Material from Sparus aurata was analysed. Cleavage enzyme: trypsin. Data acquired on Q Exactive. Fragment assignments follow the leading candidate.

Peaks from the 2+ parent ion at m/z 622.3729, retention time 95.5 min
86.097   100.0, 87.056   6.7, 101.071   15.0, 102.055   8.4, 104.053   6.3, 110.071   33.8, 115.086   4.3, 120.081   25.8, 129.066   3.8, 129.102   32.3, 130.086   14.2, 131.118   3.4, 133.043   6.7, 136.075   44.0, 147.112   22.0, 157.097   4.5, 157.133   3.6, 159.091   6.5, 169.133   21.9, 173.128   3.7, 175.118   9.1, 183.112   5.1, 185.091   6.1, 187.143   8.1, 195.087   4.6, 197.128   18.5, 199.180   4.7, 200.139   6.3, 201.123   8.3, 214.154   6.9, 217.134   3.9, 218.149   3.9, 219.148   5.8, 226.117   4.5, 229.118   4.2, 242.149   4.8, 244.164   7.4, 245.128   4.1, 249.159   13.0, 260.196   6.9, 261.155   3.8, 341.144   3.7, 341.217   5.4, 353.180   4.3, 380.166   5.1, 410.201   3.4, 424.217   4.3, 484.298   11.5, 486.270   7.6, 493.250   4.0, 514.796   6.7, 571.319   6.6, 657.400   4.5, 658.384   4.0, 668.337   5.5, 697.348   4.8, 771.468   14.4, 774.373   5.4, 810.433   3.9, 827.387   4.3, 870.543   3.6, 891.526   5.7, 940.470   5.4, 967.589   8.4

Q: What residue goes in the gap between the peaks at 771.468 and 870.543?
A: The gap is 99.075, which matches valine (V), residue mass 99.068.

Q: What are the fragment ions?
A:
m/z 147.112: y1 +K
m/z 218.149: y2 +A
m/z 658.384: y6
m/z 771.468: y7 +I
m/z 870.543: y8 +V
m/z 967.589: y9 +P
m/z 484.298: y9++
m/z 129.102: y1-H2O
m/z 130.086: y1-NH3
m/z 200.139: y2-H2O
m/z 201.123: y2-NH3
m/z 249.159: a2
m/z 341.217: internal VIQ
m/z 86.097: Imm-L/I
m/z 101.071: Imm-Q
m/z 136.075: Imm-Y

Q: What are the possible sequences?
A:
* LYPVIQQALAK (confidence 0.99)

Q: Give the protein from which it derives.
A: Exosome complex component MTR3 (EXOSC6, A0A671VBC3), residues 289 to 299.

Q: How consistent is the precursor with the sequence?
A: The calculated m/z is 622.3741, so the error is -1.9 ppm.

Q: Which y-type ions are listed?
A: y1, y2, y6, y7, y8 and y9.